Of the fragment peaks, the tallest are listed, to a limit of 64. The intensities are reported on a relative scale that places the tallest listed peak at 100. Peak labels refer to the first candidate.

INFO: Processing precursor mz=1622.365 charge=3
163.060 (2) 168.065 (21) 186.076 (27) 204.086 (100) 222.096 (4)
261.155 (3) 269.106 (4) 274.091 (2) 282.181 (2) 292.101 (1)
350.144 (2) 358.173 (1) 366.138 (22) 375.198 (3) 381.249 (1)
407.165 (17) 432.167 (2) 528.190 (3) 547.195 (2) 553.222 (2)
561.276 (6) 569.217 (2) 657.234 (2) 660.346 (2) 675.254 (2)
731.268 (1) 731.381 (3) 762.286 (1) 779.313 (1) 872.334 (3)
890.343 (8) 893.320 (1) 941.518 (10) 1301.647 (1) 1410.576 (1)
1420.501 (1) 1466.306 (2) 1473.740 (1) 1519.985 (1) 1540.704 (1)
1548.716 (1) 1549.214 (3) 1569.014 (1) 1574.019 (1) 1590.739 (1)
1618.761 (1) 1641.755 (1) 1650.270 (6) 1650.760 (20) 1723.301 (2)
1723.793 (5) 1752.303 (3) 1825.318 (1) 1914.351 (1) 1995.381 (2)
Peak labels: 261.155 -> y3; 375.198 -> y4; 561.276 -> y5; 660.346 -> y6; 731.381 -> y7; 941.518 -> y9; 1473.740 -> y14; 269.106 -> b2; 432.167 -> b3; 547.195 -> b4; 675.254 -> b5; 762.286 -> b6; 890.343 -> b7; 1410.576 -> b11; 358.173 -> y4-NH3; 872.334 -> b7-H2O; 168.065 -> HexNAc-2H2O; 186.076 -> HexNAc-H2O; 204.086 -> HexNAc; 366.138 -> HexHexNAc; 528.190 -> Hex2HexNAc; 1548.716 -> Y0(2+); 1650.270 -> Y1(2+); 282.181 -> PIA internal; 381.249 -> VPIA internal; 1549.214 -> Y0(2+) 13C; 1650.760 -> Y1(2+) 13C
Likeliest peptide: MHYDQSQPPYYNVTAM(ox)NVPIAVWNGGK, glycosylated (about 1769 Da of glycan, composition uncertain) [90%]

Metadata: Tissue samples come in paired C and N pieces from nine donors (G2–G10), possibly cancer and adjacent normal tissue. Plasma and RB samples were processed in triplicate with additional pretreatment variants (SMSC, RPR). The sample was digested using trypsin. Fragmentation method: HCD.